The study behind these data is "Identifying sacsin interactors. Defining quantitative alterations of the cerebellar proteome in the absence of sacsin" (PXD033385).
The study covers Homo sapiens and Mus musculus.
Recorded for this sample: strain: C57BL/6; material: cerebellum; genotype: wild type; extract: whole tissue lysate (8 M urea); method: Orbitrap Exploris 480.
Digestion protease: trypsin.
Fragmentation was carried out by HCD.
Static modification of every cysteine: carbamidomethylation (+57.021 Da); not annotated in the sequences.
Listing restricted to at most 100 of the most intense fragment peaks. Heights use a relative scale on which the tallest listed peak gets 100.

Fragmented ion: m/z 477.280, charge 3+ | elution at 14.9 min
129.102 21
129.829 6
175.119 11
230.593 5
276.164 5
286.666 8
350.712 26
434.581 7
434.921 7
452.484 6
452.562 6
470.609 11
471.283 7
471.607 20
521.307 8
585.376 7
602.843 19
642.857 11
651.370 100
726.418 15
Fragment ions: 175.119 -> y1; 434.581 -> y11^3+; 471.283 -> p-H2O^3+; 471.607 -> p-NH3^3+; 521.307 -> y9^2+; 585.376 -> y5; 602.843 -> y10^2+; 642.857 -> y11-NH3^2+; 651.370 -> y11^2+
Top hit: KPYGRDKPLISR
ID confidence: good, 90%
Could also be: none found
Modifications: none; Elemental formula: C64H108N20O17; Calculated monoisotopic mass: 1428.8201 Da; Explained intensity: 62%